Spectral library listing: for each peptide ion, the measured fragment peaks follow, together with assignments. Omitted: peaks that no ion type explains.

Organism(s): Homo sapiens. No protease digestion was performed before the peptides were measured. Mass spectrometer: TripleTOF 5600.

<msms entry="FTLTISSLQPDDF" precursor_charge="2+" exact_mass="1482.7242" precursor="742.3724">
<mz_values>166.084 221.124 231.116 249.114 281.111 328.113 344.194 396.135 415.252 445.248 463.261 493.190 558.333 603.260 732.381 845.470 908.408 973.511 991.526</mz_values>
<intensity_values>0.16 0.07 0.15 0.10 0.20 0.35 0.21 0.08 0.10 0.27 0.09 1.00 0.08 0.11 0.07 0.09 0.07 0.07 0.11</intensity_values>
<label>"y1" "a2" "b2-H2O" "b2" "y2" "internal-PDD" "b3-H2O" "y3" "internal-LTIS" "b4-H2O" "b4" "y4" "b5-H2O" "y5-H2O" "b7-H2O" "b8-H2O" "y8" "b9-H2O" "b9"</label>
</msms>
How sure: 99%

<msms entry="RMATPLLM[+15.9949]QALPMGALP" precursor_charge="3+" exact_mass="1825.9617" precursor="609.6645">
<mz_values>116.069 286.117 347.136 357.158 442.232 460.226 460.238 565.298 670.366 783.454 799.916 930.519 1058.549 1065.601 1101.605 1129.577 1178.658 1214.680 1242.668 1339.689 1598.854 1711.882</mz_values>
<intensity_values>1.00 0.76 0.25 0.56 0.32 0.36 0.32 0.28 0.49 0.82 0.42 0.43 0.34 0.22 0.34 0.70 0.36 0.20 0.97 0.44 0.25 0.33</intensity_values>
<label>"y1" "internal-PMG" "internal-M[+15.9949]QA" "internal-PMGA" "b4-H2O" "internal-LM[+15.9949]QA" "b4" "b10++" "b6" "b7" "b15++" "b8" "b9" "b10-CH4SO" "a10" "b10" "b11-CH4SO" "a11" "b11" "b12" "b15" "b16"</label>
</msms>
How sure: 99%